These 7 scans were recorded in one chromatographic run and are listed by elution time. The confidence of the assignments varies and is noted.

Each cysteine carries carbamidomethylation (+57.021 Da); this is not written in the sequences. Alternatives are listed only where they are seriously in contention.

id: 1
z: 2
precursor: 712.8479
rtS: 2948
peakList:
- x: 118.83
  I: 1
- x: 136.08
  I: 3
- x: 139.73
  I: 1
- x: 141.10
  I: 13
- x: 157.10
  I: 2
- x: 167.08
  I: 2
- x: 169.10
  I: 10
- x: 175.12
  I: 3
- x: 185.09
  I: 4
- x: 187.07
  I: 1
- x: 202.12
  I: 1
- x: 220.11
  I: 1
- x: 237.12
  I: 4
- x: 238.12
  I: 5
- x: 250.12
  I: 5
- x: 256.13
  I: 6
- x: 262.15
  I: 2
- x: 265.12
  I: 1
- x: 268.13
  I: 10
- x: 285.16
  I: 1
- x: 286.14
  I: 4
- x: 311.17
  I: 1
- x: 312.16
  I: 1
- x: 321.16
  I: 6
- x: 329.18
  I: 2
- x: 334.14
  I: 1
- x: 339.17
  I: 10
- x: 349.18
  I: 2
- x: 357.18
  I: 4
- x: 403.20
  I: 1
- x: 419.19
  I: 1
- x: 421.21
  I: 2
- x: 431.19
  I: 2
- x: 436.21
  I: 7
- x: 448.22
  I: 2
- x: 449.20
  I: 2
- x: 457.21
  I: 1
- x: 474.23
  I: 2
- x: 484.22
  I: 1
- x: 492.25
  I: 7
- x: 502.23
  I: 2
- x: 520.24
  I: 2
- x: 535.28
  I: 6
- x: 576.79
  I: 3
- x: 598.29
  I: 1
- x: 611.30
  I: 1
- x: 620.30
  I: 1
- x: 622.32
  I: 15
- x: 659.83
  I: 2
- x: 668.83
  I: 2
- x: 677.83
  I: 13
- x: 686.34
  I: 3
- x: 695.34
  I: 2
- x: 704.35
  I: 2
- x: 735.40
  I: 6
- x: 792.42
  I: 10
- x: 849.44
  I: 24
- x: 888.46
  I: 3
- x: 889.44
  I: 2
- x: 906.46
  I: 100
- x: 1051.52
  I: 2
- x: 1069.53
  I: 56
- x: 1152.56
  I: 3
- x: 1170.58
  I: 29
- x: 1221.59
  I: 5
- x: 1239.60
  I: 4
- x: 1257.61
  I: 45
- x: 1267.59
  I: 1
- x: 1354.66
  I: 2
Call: GVFDTLEVWDSR picked at isotope +1 (tentative)
Annotation: 157.10 (b2), 175.12 (y1), 262.15 (y2), 419.19 (b4), 492.25 (a5), 502.23 (b5-H2O), 520.24 (b5), 1267.59 (y10)

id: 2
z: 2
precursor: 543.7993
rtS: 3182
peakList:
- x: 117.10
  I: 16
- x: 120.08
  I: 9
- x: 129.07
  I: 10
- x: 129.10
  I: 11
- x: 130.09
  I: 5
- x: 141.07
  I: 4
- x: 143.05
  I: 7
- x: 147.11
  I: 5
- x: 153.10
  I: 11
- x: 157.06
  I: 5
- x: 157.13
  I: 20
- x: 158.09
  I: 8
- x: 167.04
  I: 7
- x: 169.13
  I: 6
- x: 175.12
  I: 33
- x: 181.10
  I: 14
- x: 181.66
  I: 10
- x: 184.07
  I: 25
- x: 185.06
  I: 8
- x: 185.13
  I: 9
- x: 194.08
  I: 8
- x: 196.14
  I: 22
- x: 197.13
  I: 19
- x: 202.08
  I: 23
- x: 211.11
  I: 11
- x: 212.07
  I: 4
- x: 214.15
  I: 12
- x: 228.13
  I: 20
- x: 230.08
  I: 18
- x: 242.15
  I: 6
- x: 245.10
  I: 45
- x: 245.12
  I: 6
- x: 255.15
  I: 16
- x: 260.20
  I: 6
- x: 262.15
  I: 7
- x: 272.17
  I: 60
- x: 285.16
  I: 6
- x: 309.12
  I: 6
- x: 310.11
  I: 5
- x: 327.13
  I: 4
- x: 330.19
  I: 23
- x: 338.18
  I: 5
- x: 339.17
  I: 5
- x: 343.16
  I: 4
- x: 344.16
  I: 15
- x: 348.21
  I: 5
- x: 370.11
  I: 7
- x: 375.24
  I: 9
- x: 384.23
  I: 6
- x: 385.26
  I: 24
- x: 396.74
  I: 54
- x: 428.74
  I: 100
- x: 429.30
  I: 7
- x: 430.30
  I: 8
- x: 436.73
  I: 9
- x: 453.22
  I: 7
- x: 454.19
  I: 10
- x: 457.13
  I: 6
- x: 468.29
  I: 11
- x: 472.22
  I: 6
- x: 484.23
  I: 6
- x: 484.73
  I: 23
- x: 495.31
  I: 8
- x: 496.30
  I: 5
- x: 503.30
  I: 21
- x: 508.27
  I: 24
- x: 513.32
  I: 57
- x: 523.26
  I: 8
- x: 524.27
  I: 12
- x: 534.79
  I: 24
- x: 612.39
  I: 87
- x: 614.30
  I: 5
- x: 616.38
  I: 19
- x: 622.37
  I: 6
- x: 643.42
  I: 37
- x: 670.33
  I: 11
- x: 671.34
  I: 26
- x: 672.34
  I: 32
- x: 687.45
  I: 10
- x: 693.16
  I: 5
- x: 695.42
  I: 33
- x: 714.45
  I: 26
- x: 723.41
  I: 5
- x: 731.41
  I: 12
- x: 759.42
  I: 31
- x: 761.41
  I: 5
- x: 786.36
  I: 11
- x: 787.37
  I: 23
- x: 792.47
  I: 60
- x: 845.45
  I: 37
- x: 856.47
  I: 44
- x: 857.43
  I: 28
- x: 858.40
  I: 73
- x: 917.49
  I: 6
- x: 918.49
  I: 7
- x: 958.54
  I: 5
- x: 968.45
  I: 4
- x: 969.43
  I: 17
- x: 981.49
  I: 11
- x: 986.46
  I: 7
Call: GAINDLQLSR (good)
Mods: none | Calculated mass: 1085.5829 Da | Share of listed intensity explained: 13%
Annotation: 129.07 (b2), 158.09 (y1-NH3), 175.12 (y1), 214.15 (a3), 242.15 (b3), 245.12 (y2-NH3), 262.15 (y2), 338.18 (b4-H2O), 339.17 (b4-NH3), 375.24 (y3), 454.19 (b5-NH3), 503.30 (y4), 534.79 (precursor-H2O++), 616.38 (y5), 731.41 (y6), 845.45 (y7), 958.54 (y8)

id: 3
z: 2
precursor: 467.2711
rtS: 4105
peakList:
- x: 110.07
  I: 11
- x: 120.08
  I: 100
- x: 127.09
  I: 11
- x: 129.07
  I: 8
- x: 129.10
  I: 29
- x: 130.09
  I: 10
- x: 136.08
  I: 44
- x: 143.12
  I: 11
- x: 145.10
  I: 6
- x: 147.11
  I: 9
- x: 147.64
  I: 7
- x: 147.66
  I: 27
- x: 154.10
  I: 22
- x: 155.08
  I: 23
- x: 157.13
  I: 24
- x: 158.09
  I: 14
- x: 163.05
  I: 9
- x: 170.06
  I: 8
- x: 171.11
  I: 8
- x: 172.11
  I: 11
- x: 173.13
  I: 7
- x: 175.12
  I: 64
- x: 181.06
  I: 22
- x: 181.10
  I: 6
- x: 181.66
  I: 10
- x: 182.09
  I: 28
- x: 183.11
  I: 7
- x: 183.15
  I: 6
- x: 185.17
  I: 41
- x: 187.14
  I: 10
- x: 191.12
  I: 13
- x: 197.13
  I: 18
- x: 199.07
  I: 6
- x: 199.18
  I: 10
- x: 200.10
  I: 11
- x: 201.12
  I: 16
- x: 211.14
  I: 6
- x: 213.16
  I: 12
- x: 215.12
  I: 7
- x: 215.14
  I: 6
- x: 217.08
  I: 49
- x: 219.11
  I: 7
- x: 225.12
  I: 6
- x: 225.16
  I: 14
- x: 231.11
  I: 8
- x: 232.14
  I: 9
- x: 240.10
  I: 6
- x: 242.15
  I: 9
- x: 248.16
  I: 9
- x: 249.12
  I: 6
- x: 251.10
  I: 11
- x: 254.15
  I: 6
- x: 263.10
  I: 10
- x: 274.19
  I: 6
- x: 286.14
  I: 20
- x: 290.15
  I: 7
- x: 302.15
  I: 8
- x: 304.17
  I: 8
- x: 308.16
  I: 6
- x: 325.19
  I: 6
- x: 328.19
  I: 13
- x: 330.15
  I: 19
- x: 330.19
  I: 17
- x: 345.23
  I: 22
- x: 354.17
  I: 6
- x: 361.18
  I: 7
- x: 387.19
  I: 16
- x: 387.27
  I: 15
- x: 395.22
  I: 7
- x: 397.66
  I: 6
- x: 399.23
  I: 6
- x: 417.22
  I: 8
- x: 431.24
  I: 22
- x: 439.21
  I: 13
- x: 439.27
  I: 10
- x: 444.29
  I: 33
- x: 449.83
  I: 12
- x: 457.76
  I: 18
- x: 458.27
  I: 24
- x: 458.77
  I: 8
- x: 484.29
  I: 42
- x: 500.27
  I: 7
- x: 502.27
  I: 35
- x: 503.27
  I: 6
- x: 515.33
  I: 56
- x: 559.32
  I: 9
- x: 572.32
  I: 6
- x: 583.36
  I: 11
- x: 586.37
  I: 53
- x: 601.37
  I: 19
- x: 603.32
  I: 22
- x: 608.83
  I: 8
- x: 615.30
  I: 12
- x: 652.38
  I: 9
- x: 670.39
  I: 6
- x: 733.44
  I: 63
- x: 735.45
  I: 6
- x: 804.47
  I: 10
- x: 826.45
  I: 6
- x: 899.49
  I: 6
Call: QAFAAVLGR picked at isotope +1 (firm)
Mods: none | Calculated mass: 931.5240 Da | Share of listed intensity explained: 36%
Annotation: 120.08 (imm F), 158.09 (y1-NH3), 172.11 (a2), 175.12 (y1), 182.09 (b2-H2O), 200.10 (b2), 215.12 (y2-NH3), 232.14 (y2), 242.15 (AAV internal), 290.15 (AFA internal), 330.15 (b3-NH3), 345.23 (y3), 361.18 (AFAA internal), 444.29 (y4), 457.76 (precursor-H2O++), 458.27 (precursor-H2O++ 13C), 515.33 (y5), 586.37 (y6), 733.44 (y7), 804.47 (y8)

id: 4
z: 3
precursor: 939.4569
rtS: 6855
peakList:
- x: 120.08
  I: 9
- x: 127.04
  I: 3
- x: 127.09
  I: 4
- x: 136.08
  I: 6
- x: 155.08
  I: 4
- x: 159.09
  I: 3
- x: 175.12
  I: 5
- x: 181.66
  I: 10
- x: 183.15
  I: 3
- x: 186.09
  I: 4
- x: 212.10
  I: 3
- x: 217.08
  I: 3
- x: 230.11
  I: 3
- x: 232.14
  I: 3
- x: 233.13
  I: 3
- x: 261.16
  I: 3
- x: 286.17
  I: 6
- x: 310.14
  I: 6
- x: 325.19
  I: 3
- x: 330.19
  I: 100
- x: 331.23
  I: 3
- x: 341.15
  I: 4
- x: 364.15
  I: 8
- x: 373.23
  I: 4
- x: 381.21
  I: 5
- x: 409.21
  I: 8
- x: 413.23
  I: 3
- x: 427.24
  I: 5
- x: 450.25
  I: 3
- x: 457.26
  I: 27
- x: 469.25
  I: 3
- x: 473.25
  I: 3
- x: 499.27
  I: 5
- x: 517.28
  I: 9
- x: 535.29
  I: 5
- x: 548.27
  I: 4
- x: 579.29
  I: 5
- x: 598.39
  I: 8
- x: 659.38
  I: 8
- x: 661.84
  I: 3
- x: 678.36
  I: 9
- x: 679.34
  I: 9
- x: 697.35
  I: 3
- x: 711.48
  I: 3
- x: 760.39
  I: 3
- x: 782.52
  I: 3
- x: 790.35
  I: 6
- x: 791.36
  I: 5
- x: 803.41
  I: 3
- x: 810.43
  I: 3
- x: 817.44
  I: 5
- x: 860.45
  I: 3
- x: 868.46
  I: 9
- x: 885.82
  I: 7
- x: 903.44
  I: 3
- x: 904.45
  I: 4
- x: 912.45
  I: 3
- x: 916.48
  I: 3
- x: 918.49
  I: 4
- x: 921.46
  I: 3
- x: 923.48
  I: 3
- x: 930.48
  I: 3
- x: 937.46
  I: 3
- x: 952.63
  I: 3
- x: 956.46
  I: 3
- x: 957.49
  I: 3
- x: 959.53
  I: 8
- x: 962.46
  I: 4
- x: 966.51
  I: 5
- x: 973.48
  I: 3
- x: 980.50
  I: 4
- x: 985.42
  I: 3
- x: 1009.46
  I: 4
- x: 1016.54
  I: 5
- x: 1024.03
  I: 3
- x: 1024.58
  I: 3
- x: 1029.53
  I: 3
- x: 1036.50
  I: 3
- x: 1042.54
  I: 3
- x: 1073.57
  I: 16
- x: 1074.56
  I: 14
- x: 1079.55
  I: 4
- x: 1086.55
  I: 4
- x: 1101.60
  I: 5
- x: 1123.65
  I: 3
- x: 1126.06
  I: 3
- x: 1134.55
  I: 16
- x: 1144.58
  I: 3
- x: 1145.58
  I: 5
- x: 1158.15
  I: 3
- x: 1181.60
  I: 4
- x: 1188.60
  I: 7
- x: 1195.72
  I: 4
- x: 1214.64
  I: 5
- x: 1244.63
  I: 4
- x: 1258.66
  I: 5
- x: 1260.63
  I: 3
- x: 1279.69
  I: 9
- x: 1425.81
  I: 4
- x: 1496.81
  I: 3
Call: TDFLAPPDVPWTTDADGGPALVEFAGR picked at isotope +1 (firm)
Mods: none | Calculated mass: 2814.3501 Da | Share of listed intensity explained: 19%
Annotation: 120.08 (imm F), 159.09 (imm W), 175.12 (y1), 217.08 (b2), 232.14 (y2), 364.15 (b3), 450.25 (y4), 548.27 (b5), 579.29 (y5), 678.36 (y6), 921.46 (y18-H2O++), 956.46 (b9), 959.53 (y9), 1016.54 (y10), 1073.57 (y11), 1134.55 (y22++), 1188.60 (y12)

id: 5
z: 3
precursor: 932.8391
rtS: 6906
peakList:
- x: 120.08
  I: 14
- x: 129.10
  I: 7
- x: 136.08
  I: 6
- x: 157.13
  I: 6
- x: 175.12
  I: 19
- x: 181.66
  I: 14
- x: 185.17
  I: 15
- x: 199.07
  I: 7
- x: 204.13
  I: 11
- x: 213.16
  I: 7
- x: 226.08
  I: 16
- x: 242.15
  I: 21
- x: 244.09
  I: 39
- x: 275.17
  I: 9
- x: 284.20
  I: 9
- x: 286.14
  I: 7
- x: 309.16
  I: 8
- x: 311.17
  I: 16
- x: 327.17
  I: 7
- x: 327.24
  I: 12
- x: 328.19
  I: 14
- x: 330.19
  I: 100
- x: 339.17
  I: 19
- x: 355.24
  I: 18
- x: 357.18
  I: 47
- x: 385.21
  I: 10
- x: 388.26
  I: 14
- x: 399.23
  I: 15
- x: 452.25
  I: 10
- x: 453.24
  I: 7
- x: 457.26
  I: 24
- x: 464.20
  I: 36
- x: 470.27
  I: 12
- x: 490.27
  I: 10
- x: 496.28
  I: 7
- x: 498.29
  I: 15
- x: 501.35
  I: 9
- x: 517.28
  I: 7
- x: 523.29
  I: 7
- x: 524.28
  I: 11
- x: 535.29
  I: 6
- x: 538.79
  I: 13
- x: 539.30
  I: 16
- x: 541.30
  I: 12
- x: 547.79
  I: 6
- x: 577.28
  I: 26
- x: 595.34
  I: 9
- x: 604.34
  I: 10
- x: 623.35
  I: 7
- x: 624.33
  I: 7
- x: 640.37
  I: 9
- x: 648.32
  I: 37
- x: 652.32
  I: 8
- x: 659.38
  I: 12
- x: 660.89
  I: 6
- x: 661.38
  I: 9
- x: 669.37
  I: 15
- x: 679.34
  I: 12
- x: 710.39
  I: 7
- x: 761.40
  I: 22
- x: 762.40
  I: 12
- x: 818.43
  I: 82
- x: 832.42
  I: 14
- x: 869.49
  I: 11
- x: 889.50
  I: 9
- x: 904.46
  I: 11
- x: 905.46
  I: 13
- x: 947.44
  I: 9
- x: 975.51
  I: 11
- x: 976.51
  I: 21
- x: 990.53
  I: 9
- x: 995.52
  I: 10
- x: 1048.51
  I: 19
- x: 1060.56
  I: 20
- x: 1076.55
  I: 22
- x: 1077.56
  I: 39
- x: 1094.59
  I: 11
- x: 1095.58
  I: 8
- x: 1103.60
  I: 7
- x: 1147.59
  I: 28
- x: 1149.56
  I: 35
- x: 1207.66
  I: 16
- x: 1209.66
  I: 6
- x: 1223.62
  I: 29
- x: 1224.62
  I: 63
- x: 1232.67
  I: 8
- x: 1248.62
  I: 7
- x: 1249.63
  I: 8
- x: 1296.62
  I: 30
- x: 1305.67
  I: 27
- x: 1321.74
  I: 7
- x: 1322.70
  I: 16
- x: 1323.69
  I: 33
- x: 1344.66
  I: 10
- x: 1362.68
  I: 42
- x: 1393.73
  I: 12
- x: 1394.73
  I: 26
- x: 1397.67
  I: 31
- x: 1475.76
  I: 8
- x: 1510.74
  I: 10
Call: VLDAVGNPQTVLLLGGTSEIGLAICER picked at isotope +1 (firm)
Mods: only the fixed ones | Calculated mass: 2794.4899 Da | Share of listed intensity explained: 37%
Annotation: 175.12 (y1), 185.17 (a2), 213.16 (b2), 242.15 (GLA internal), 284.20 (LLG internal), 286.14 (DAV internal), 309.16 (PQT-H2O internal), 327.17 (PQT internal), 328.19 (b3), 355.24 (IGLA internal), 399.23 (b4), 457.26 (y8-H2O++), 464.20 (y3), 498.29 (b5), 577.28 (y4), 648.32 (y5), 669.37 (b7), 761.40 (y6), 818.43 (y7), 995.52 (b10), 1060.56 (y9), 1077.56 (b11-NH3), 1094.59 (b11), 1147.59 (y10), 1207.66 (b12), 1248.62 (y11), 1249.63 (y11 13C), 1305.67 (y12), 1344.66 (y13-H2O), 1362.68 (y13), 1475.76 (y14)

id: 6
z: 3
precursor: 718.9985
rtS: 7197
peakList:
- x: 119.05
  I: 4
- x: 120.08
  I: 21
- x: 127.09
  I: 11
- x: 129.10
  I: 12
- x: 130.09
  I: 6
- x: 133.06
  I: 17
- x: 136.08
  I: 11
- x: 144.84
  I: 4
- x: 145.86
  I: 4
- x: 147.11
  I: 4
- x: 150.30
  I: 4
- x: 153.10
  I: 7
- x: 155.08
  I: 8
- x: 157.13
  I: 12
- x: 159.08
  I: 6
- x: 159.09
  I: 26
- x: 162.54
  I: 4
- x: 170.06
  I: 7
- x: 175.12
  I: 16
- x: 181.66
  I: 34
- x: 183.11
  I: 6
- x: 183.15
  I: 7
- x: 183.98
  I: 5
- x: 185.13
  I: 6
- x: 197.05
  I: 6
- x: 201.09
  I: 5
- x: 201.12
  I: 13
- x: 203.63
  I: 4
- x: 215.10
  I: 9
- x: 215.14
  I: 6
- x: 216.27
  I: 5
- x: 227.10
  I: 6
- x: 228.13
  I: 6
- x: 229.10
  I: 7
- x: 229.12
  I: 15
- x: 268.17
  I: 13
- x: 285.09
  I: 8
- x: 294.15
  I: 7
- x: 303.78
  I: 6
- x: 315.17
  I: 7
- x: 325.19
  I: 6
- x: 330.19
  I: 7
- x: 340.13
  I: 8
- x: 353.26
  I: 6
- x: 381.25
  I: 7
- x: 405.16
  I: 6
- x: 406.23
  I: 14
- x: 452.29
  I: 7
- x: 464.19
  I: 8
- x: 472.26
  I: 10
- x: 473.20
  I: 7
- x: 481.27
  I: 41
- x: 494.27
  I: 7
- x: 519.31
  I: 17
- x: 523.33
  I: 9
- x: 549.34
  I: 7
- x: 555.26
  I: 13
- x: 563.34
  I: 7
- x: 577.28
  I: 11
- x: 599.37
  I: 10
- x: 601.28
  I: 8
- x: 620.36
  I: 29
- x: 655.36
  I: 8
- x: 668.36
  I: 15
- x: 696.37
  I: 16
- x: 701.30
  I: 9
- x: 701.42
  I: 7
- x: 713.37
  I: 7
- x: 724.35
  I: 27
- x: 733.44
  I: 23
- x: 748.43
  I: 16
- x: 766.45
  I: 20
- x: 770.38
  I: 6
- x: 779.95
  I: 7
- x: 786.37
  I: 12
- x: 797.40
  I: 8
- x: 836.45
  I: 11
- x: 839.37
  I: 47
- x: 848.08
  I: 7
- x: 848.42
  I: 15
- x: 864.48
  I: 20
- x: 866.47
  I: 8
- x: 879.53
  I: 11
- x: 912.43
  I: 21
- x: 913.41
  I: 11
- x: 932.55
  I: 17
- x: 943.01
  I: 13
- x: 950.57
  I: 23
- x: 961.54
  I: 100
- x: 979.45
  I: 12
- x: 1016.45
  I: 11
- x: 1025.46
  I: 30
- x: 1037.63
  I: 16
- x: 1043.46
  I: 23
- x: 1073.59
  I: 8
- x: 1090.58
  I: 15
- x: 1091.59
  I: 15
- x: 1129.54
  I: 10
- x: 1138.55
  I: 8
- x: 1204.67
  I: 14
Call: FPGGISCPEALWDFLCER picked at isotope +1 (good)
Mods: only the fixed ones | Calculated mass: 2152.9710 Da | Share of listed intensity explained: 17%
Annotation: 120.08 (imm F), 159.09 (imm W), 175.12 (y1), 464.19 (y3), 577.28 (y4), 724.35 (y5), 839.37 (y6), 1016.45 (b10), 1025.46 (y7), 1129.54 (b11), 1138.55 (y8)

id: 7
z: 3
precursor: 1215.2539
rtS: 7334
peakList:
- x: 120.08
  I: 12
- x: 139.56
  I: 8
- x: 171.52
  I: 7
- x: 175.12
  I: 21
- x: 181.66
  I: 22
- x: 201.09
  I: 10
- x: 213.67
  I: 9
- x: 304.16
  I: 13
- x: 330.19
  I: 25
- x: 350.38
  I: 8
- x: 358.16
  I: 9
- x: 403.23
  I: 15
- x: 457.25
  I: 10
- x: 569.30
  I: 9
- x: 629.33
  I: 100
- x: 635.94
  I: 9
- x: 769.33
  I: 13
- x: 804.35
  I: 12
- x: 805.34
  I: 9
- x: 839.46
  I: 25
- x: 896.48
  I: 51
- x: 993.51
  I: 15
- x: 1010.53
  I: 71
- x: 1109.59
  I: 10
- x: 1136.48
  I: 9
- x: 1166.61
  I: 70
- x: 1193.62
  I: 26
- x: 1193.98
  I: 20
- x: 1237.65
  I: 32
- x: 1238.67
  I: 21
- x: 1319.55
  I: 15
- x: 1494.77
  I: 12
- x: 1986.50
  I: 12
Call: MLSDDELTGLDEFALLAENAEQAGVNGPLPEVER picked at isotope +1 (good)
Mods: none | Calculated mass: 3641.7407 Da | Share of listed intensity explained: 67%
Annotation: 120.08 (imm F), 175.12 (y1), 201.09 (AE internal), 304.16 (y2), 358.16 (DEL internal), 403.23 (y3), 629.33 (y5), 804.35 (b7), 839.46 (y7), 896.48 (y8), 993.51 (y9-NH3), 1010.53 (y9), 1109.59 (y10), 1166.61 (y11), 1237.65 (y12), 1494.77 (y14)

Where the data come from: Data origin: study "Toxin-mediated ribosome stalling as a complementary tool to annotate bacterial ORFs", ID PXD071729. Sample source (organism): Mycobacterium tuberculosis H37Rv. The proteins had been digested by trypsin. For these measurements the instrument was Orbitrap Eclipse.